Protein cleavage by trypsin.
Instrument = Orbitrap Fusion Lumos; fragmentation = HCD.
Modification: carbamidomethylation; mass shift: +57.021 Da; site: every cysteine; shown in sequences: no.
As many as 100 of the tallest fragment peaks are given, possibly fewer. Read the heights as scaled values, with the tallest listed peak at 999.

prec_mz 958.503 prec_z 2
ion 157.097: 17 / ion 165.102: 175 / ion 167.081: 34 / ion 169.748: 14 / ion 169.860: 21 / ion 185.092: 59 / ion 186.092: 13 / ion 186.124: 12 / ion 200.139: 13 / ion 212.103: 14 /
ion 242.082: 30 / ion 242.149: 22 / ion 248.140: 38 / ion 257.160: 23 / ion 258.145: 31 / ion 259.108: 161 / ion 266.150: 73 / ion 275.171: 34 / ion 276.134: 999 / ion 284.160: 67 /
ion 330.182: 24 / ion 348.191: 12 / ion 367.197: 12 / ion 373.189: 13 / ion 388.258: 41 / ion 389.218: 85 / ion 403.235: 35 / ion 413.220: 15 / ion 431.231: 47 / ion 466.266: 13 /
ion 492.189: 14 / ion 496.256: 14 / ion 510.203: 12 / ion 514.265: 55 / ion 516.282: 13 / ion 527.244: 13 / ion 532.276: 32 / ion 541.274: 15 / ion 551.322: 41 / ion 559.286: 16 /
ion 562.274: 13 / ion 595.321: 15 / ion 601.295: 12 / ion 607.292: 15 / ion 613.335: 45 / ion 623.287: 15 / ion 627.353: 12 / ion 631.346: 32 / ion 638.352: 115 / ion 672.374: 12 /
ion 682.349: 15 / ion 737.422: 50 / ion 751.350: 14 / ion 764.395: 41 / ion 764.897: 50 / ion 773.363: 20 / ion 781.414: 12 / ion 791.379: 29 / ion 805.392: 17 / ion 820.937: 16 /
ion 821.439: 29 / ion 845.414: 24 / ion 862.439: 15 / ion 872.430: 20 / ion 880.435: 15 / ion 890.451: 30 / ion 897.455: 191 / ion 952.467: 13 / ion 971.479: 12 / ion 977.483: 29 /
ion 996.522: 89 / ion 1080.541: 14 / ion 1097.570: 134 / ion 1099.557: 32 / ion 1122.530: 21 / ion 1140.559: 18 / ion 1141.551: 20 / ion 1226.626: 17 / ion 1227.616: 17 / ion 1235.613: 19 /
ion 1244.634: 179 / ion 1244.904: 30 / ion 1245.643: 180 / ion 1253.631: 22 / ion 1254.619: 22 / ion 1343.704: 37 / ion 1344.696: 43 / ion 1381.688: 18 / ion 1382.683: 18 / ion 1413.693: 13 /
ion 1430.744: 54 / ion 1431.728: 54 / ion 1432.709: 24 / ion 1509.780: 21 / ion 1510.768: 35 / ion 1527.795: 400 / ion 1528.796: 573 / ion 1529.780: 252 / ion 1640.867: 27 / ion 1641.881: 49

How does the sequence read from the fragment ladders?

Precursor m/z 958.503, charge 2+, neutral mass 1914.991 Da.

In the y series, reading runs from the C-terminus and begins at water plus a proton (19.018):
y2 275.171: +256.153 = a gap that could be K + Q
y3 388.258: +113.087 = L/I
y4 551.322: +163.064 = Y
y5 638.352: +87.030 = S
y6 737.422: +99.070 = V
y7 897.455: +160.033 = C(+57.02)
y8 996.522: +99.067 = V
y9 1097.570: +101.048 = T
y10 1244.634: +147.064 = F
y11 1343.704: +99.070 = V
y12 1430.744: +87.040 = S
y13 1527.795: +97.051 = P
y14 1640.867: +113.072 = L/I
From the last y ion to the whole peptide (MH+): 275.13 = a gap that could be F + Q, or K + M(+15.99)

b series read N-terminus first; origin at a proton (1.007):
b2 276.134: +275.127 = a gap that could be F + Q, or K + M(+15.99)
b3 389.218: +113.084 = L/I
b(n) 672.374: +283.156 = a stretch of undetermined residues

Reading, N- to C-terminus: {275.127}LPSVFTVCVSYL{256.153} (unresolved stretches are given as masses). L stands for leucine or isoleucine, which have the same mass.

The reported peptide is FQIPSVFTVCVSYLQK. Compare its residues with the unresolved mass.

The gap of 275.127 is FQ, calculated 275.127.
The gap of 256.153 is QK, calculated 256.154.
Whole peptide: calculated 1914.991 Da, measured 1914.991.

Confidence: 99%
Matched peaks: 157.097: internal PS-CO; 167.081: internal PS-H2O; 185.092: internal PS; 242.149: internal QI; 248.140: a2+; 257.160: y2-H2O+; 258.145: y2-NH3+; 259.108: b2-NH3+; 266.150: internal PSV-H2O; 275.171: y2+; 276.134: b2+; 284.160: internal PSV; 330.182: internal VFT-H2O; 348.191: internal VFT; 388.258: y3+; 389.218: b3+; 431.231: internal PSVF; 510.203: internal CVSY; 532.276: internal PSVFT; 551.322: y4+; 631.346: internal PSVFTV; 638.352: y5+; 672.374: b6+; 737.422: y6+; 764.395: y13++; 764.897: y13++ isotope; 820.937: y14++; 821.439: y14++ isotope; 880.435: y7-NH3+; 897.455: y7+; 996.522: y8+; 1080.541: y9-NH3+; 1097.570: y9+; 1226.626: y10-H2O+; 1227.616: y10-NH3+; 1244.634: y10+; 1245.643: y10+ isotope; 1343.704: y11+; 1344.696: y11+ isotope; 1413.693: y12-NH3+; 1430.744: y12+; 1509.780: y13-H2O+; 1527.795: y13+; 1528.796: y13+ isotope; 1640.867: y14+; 1641.881: y14+ isotope